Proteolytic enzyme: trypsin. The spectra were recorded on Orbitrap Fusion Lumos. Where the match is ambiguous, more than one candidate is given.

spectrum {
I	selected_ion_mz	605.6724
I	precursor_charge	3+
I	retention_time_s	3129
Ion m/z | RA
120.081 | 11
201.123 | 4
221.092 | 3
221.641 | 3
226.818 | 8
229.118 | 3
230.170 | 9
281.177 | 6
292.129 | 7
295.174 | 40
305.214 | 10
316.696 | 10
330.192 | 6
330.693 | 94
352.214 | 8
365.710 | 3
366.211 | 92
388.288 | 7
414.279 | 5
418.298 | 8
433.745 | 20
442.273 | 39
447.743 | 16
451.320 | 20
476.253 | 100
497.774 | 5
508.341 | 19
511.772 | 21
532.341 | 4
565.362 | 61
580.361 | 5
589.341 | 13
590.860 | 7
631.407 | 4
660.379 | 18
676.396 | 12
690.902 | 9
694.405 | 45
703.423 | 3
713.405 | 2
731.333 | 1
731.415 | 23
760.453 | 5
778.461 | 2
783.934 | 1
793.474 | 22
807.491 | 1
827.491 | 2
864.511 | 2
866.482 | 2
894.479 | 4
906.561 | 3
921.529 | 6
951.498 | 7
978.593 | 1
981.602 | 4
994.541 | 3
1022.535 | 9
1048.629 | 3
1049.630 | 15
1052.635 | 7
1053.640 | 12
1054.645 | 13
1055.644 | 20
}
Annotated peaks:
* 120.081 = F immonium
* 201.123 = internal VE-CO
* 221.092 = internal YG
* 221.641 = b1^2
* 229.118 = internal VE
* 292.129 = internal AYG
* 295.174 = b2^2
* 305.214 = cleaved tag
* 330.693 = b3^2
* 366.211 = b4^2
* 414.279 = a1
* 442.273 = b1
* 447.743 = b5^2
* 451.320 = y1
* 476.253 = b6^2
* 508.341 = y2
* 511.772 = b7^2
* 565.362 = y3
* 589.341 = b2
* 660.379 = b3
* 676.396 = y4-H2O
* 694.405 = y4
* 703.423 = a4
* 713.405 = b4-H2O
* 731.415 = b4
* 793.474 = y5
* 864.511 = y6
* 866.482 = a5
* 894.479 = b5
* 921.529 = y7
* 951.498 = b6
* 994.541 = a7
* 1022.535 = b7
Interpretation: [TMTpro]-HFAAYGAVEGGK[TMTpro] (confidence 99%)
Modified residues: a TMTpro tag on the N-terminus and a TMTpro tag on K12
Elemental formula: C71[13C]14H129N17[15N]4O22
Observed mass: 1813.995 Da
Residues the ladder does not order: none